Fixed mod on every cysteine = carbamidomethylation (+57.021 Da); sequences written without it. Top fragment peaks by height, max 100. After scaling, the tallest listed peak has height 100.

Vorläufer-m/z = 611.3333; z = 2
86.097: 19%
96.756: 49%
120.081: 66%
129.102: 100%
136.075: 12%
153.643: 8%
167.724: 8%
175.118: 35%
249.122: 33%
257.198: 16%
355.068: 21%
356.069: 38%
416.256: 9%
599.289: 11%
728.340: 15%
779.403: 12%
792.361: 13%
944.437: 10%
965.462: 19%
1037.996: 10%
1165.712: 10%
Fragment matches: 175.118 is y1 +R; 416.256 is y3 +IQ; 779.403 is y6 +TFD; 965.462 is y8 +AD; 257.198 is b2 +KK; 86.097 is Imm-L/I; 120.081 is Imm-F
Call: KKADTFDIQR
Confidence in the match: 0.90
Calculated mass: 1220.6513 Da | Error: +0.6 ppm | Matched intensity: 34% | Cleavages seen: 4 of 9 | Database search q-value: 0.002 | Protein: Magnesium transporter protein 1 (TRIADDRAFT_33726, B3SD56) | Residues: 114-123 | Measured neutral mass: 1220.652 Da | Order taken from the database: A3-D4, T5-D7, I8-Q9

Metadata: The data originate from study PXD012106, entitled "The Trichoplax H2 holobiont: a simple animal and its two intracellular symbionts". This one is from Trichoplax sp. H2. Sample conditions: material: whole animals. Digestion protease: trypsin. Note that the data were acquired on Q Exactive with HCD fragmentation.